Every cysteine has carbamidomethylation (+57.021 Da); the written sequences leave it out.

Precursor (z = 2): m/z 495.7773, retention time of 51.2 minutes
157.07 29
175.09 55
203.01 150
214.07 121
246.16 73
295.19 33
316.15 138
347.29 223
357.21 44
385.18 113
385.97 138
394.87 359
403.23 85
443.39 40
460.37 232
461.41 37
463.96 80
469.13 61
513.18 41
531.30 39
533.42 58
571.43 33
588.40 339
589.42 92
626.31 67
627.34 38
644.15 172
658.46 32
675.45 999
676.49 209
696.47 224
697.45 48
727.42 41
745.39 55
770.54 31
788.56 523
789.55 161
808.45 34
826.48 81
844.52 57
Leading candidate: SDLSQLTVK
Match confidence: 0.99
Formula: C42H75N11O16
Monoisotopic mass: 989.5393 Da
Matched intensity: 82%
Cleavages seen: 7 of 8
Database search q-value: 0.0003
Protein match: DNA-directed RNA polymerase subunit beta (rpoB, Q5ZZS1)
Position in protein: 465-473
Taxon: Mesomycoplasma hyopneumoniae
Assigned peaks: 675.45 -> y6; 788.56 -> y7; 394.87 -> y7++; 588.40 -> y5; 460.37 -> y4; 347.29 -> y3; 676.49 -> y6 isotope; 789.55 -> y7 isotope; 203.01 -> b2; 316.15 -> b3; 385.97 -> y7-H2O++; 385.18 -> b4-H2O; 589.42 -> y5 isotope; 403.23 -> b4; 826.48 -> b8-H2O; 246.16 -> y2; 626.31 -> b6-H2O; 844.52 -> b8; 745.39 -> b7; 175.09 -> a2; 513.18 -> b5-H2O; 727.42 -> b7-H2O; 531.30 -> b5; 461.41 -> y4 isotope; 571.43 -> y5-NH3; 658.46 -> y6-NH3; 770.54 -> y7-H2O

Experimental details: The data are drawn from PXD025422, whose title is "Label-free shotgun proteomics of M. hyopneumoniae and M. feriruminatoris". Organisms in this study: Mesomycoplasma hyopneumoniae 232 and Mycoplasma feriruminatoris. Washed cell pellets lysed in urea or SDS (FASP) buffer, reduced, alkylated, digested with Lys-C then trypsin, C18 desalted; nanoLC C18 120 min gradient on LTQ-Orbitrap Velos Pro, positive DDA top-20 CID. Conditions of this sample: strain: 232; material: cells; medium: Hayflick medium without glucose with 0.5% sodium pyruvate; time: 48 h growth. Digestion protease: trypsin. MS/MS on LTQ Orbitrap Velos, fragmentation by CID. Fragments were measured at unit resolution, so match them within 0.5 m/z.